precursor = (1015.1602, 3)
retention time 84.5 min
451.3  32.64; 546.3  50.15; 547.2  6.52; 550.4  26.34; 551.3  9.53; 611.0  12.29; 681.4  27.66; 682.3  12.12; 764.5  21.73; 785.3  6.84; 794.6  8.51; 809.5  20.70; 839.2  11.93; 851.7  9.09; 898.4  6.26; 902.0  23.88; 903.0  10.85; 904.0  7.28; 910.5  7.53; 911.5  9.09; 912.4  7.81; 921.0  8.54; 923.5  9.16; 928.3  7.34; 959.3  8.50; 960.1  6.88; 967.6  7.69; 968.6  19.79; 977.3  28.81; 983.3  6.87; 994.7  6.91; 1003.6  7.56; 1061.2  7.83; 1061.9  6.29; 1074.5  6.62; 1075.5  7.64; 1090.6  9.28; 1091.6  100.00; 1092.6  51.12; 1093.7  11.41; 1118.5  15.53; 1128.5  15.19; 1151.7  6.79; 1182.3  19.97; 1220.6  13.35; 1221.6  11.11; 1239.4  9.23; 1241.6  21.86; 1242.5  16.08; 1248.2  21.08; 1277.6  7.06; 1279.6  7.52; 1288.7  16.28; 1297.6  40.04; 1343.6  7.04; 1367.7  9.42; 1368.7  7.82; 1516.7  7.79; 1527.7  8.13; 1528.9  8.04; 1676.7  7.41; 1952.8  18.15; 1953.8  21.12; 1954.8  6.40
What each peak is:
- 451.3: y1
- 550.4: y2
- 681.4: y3
- 809.5: y4
- 923.5: y5
- 994.7: y6
- 1091.6: y7
- 546.3: y7++
- 1220.6: y8
- 611.0: y8++
- 1367.7: y9
- 1516.7: y10
- 794.6: y11++
- 851.7: y12++
- 902.0: y13++
- 1151.7: y18++
- 1128.5: b10
- 1241.6: b11
- 1527.7: b14
- 764.5: b14++
- 1676.7: b15
- 839.2: b15++
- 1952.8: b17
- 977.3: b17++
- 1061.2: b19++
- 1182.3: b21++
- 1074.5: y7-NH3
- 910.5: b8-H2O
- 911.5: b8-NH3
- 551.3: y2 isotope
- 682.3: y3 isotope
- 1092.6: y7 isotope
- 1221.6: y8 isotope
- 1242.5: b11 isotope
- 1368.7: y9 isotope
- 1528.9: b14 isotope
- 1953.8: b17 isotope
Peptide matches:
- AYHEQLSVAEITNAC[Methylthio]FEPANQMVK[TMTpro] | 99%
PTMs: methylthio (MMTS) blocking on C15 and a TMTpro tag on K24
Molecular formula: C126[13C]7H208N32[15N]2O41S3
Theoretical neutral mass: 3042.4574 Da
Error: +0.5 ppm
Matched intensity: 71%
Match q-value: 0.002
Order not fixed by the main ion series: A1-L6, S7-E10

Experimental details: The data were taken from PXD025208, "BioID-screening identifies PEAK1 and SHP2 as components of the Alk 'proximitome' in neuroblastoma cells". In terms of species, the sample is from Homo sapiens. The protein sample was treated with trypsin for digestion. Measured on Orbitrap Fusion Lumos (CID). MS2 resolution: low (0.5 m/z tolerance).